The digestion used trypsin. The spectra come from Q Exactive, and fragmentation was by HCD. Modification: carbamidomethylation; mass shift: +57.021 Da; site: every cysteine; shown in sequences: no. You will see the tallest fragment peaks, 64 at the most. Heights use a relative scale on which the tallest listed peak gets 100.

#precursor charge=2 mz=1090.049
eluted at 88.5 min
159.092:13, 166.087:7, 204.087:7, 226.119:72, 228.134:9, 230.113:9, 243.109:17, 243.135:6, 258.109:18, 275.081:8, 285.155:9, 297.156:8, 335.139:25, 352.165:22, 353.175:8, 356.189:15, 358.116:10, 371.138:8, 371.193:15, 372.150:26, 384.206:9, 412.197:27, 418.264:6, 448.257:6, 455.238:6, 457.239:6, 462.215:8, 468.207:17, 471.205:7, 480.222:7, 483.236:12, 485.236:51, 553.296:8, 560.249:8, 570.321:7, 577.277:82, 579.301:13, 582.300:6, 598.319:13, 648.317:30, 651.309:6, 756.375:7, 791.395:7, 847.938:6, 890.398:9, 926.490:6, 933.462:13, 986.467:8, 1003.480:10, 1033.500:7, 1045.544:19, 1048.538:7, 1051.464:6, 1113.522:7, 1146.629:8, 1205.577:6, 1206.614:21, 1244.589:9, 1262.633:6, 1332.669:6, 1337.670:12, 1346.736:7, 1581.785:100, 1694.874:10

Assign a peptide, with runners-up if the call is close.
INQELPFMSAENLIMAMVK - firm

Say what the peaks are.
| m/z | ion |
|---|---|
| 228.134 | b2 |
| 356.189 | b3 |
| 371.193 | int(QEL) |
| 372.150 | int(NQE) |
| 448.257 | y4 |
| 457.239 | a4 |
| 468.207 | b4-NH3 |
| 485.236 | b4 |
| 570.321 | a5 |
| 579.301 | y5 |
| 598.319 | b5 |
| 791.395 | y14 2+ |
| 847.938 | y15 2+ |
| 1033.500 | y18 2+ |
| 1048.538 | y9 |
| 1113.522 | b10-H2O |
| 1206.614 | y11 |
| 1337.670 | y12 |
| 1581.785 | y14 |
| 1694.874 | y15 |

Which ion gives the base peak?
It is y14 at m/z 1581.785: the last 14 residues (PFMSAENLIMAMVK), charge 1+.

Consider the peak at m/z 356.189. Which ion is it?
Assignment for m/z 356.189: b3, i.e. the first 3 residues (INQ), charge 1+.

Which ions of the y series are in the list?
y4, y5, y9, y11, y12, y14, y15 and y18.